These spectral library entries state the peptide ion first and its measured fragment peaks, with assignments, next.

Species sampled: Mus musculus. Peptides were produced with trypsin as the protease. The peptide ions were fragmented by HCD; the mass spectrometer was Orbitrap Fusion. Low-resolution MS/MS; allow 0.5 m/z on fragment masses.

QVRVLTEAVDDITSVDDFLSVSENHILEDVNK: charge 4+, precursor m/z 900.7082
173.0 0.08;
183.2 0.19;
211.2 0.27 (b2-NH3);
221.2 0.12;
249.1 0.08;
261.2 0.10 (y2);
270.2 0.08;
310.3 0.12;
312.2 0.18;
330.1 0.10;
360.2 0.10 (y3);
413.8 0.10 (b7(2+));
440.4 0.13;
449.1 0.28;
460.9 0.10;
499.0 0.18 (b9(2+));
504.9 0.28;
533.5 0.09;
547.3 0.11;
557.0 0.12;
565.3 0.09;
596.5 0.08 (b5);
604.8 0.36;
614.0 0.52 (b11(2+));
656.7 0.12;
688.5 0.08;
697.5 0.30 (b6);
698.5 0.14 (b6 isotope);
703.1 0.11;
717.2 0.11;
721.0 0.22 (b13(2+) or y19(3+));
742.6 0.18 (y13(2+));
793.2 0.11;
798.6 0.11;
809.3 0.16;
826.8 0.19;
843.4 0.15;
892.3 0.15;
896.7 0.18;
897.6 0.36 (b8);
987.6 0.61 (y17(2+));
988.7 0.23;
996.6 0.24 (b9);
997.6 0.25;
1006.4 0.20;
1008.7 0.24;
1037.3 0.32 (y18(2+));
1054.4 0.29;
1080.4 0.23 (y19(2+));
1081.1 0.66;
1114.6 0.19;
1122.4 0.20;
1131.3 1.00 (y20(2+));
1132.0 0.60;
1188.2 0.23;
1199.3 0.14;
1226.7 0.54 (b11);
1227.7 0.28 (b11 isotope);
1238.6 0.11;
1245.3 0.24 (y22(2+));
1297.6 0.21 (y11);
1298.5 0.12 (y11 isotope);
1302.8 0.34 (y23(2+));
1322.9 0.09
Est. probability: 0.99